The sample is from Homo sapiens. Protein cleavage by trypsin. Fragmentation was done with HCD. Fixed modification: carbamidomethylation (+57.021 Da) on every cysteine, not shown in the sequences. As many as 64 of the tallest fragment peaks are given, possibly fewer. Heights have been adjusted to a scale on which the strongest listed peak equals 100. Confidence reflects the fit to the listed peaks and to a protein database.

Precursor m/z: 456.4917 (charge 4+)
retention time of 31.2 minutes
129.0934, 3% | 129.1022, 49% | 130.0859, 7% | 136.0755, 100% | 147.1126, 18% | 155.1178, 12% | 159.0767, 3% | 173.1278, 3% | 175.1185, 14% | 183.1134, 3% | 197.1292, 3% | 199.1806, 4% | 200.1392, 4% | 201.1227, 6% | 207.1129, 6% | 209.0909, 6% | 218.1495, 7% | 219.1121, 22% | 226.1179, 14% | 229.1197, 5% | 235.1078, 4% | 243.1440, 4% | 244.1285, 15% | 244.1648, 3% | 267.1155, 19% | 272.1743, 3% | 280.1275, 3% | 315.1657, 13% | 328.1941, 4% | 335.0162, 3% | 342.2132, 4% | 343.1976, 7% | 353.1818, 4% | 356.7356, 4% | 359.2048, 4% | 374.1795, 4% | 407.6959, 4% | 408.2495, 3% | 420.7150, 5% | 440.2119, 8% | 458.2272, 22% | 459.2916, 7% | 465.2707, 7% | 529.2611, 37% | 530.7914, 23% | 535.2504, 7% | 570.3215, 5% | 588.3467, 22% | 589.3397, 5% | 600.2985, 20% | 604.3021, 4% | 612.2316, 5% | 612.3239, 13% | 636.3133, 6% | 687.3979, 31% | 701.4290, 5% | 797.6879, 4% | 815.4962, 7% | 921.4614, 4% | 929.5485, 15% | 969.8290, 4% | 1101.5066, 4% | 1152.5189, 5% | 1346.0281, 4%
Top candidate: KDVDAAYMNKVELQAK - probable
Chemical formula: C79H131N21O26S; Cleavages seen: 12 of 15; Precursor neutral mass: 1821.938 Da; Order taken from the database: K1-D2, V11-E12, L13-Q14
Peak annotations: 129.1022: y1-H2O, 130.0859: y1-NH3, 136.0755: immonium Y, 147.1126: y1, 200.1392: y2-H2O, 201.1227: y2-NH3, 207.1129: int(AY-CO), 218.1495: y2, 226.1179: b2-H2O, 229.1197: int(VE), 235.1078: int(AY), 243.1440: int(NK), 244.1285: b2, 342.2132: int(NKV), 343.1976: b3, 408.2495: y7++, 440.2119: b4-H2O, 458.2272: b4, 459.2916: y4, 465.2707: y8++, 529.2611: b5, 530.7914: y9++, 570.3215: y5-H2O, 600.2985: b6, 612.3239: y10++, 687.3979: y6, 815.4962: y7, 929.5485: y8